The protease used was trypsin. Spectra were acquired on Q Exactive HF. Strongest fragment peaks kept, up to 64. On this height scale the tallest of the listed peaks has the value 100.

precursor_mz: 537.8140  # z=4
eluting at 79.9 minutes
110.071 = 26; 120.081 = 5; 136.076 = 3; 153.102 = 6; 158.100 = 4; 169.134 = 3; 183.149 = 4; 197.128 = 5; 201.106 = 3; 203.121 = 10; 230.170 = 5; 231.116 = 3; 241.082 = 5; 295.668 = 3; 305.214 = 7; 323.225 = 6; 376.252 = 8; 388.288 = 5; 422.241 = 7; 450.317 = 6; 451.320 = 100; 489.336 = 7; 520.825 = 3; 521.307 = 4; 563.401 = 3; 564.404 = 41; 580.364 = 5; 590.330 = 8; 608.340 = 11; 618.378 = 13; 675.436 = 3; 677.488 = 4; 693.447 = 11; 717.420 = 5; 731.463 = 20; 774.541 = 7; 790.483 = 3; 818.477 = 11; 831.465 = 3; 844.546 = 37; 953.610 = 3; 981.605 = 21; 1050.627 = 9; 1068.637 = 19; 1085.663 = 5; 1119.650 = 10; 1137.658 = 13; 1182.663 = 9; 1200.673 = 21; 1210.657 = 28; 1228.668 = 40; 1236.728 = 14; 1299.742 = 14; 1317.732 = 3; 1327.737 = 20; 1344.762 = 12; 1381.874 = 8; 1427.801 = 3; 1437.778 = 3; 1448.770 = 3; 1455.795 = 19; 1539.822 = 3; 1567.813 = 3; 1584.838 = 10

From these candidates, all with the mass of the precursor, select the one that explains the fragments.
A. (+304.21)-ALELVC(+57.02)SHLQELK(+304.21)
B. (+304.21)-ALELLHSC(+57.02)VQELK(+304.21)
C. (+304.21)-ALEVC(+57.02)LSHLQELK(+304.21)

B: (+304.21)-ALELLHSC(+57.02)VQELK(+304.21).

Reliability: high, 99%
Identified fragments:
imm. H 110.071
cleaved tag 305.214
b1 376.252
y1 451.320
b2 489.336
y2 564.404
b3 618.378
y3-H2O 675.436
y3 693.447
b4 731.463
b5 844.546
a6 953.610
b6 981.605
b7-H2O 1050.627
b7 1068.637
a8 1200.673
b8-H2O 1210.657
b8 1228.668
a9 1299.742
b9 1327.737
a10 1427.801
b10-H2O 1437.778
b10 1455.795
b11-NH3 1567.813
b11 1584.838